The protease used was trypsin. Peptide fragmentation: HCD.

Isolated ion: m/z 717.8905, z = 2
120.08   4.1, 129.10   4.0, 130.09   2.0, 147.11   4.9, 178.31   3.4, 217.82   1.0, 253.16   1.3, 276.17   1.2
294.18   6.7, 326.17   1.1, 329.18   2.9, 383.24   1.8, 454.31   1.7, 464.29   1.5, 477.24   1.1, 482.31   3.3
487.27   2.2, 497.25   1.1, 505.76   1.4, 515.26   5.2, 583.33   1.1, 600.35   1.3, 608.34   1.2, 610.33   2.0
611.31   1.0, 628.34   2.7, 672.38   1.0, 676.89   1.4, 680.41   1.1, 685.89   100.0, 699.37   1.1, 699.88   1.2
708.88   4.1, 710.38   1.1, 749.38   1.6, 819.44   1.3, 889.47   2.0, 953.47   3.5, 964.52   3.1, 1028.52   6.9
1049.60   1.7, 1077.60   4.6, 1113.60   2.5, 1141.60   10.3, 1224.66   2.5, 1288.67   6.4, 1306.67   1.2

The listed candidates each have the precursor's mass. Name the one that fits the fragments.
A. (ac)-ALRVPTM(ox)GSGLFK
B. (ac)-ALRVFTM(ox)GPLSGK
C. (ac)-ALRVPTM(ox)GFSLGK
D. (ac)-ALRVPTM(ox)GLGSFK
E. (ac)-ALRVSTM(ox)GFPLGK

The answer is A, (ac)-ALRVPTM(ox)GSGLFK. Matches (b and y ions) = 12 for A, 6 for B, 8 for C, 10 for D and 6 for E.

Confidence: 99%
Explained peaks: 120.08 imm(F); 129.10 y1-H2O; 130.09 y1-NH3; 147.11 y1; 276.17 y2-H2O; 294.18 y2; 383.24 b3; 454.31 a4; 464.29 y4; 477.24 y9 2+; 482.31 b4; 505.76 b10-H2O 2+; 608.34 y6; 680.41 b6; 685.89 prec-CH4SO 2+; 708.88 prec-H2O 2+; 889.47 y9-CH4SO; 953.47 y9; 964.52 b10-CH4SO; 1028.52 b10; 1077.60 b11-CH4SO; 1113.60 a11; 1141.60 b11; 1224.66 b12-CH4SO; 1288.67 b12